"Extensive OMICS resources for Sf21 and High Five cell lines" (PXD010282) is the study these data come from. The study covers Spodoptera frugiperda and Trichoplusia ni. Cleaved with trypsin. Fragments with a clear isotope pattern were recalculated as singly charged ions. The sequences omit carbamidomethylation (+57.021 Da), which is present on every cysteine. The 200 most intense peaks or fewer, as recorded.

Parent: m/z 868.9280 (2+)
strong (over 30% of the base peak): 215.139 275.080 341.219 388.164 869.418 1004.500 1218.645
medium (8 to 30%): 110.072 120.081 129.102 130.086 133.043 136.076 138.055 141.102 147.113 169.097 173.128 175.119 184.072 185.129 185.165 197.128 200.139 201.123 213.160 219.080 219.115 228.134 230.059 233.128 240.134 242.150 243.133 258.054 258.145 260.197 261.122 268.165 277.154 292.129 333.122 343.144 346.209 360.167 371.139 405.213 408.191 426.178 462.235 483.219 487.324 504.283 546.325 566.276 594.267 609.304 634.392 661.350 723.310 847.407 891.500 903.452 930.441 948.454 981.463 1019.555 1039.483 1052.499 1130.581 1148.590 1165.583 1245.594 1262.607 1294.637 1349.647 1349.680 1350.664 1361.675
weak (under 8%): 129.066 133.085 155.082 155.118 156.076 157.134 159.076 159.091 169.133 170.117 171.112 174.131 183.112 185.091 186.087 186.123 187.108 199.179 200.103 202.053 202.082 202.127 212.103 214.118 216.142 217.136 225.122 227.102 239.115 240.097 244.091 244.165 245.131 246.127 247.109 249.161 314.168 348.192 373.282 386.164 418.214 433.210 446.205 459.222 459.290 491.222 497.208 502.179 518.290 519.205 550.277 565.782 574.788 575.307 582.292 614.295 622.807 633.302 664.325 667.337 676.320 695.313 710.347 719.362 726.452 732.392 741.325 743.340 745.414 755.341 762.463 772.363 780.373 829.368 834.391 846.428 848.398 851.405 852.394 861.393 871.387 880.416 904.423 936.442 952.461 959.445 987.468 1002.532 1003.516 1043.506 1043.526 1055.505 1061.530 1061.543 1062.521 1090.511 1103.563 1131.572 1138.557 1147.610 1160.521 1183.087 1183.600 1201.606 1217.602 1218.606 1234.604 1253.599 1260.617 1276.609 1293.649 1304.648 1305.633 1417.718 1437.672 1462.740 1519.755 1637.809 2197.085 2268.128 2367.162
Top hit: CNLMAQQEQFNLLK 65% / CNIMAQQEQFNLLK 35%
Observed mass: 1735.841 Da
Assigned peaks (top candidate): 120.081 (immonium F) | 129.102 (y1-H2O) | 130.086 (y1-NH3) | 133.043 (a1) | 147.113 (y1) | 258.054 (b2-NH3) | 260.197 (y2) | 275.080 (b2) | 341.219 (int NLL) | 360.167 (a3) | 371.139 (b3-NH3) | 373.282 (y3) | 386.164 (int QQE) | 388.164 (b3) | 487.324 (y4) | 502.179 (b4-NH3) | 519.205 (b4) | 634.392 (y5) | 891.500 (y7) | 1002.532 (y8-NH3) | 1019.555 (y8) | 1130.581 (y9-NH3) | 1147.610 (y9) | 1218.645 (y10) | 1349.680 (y11)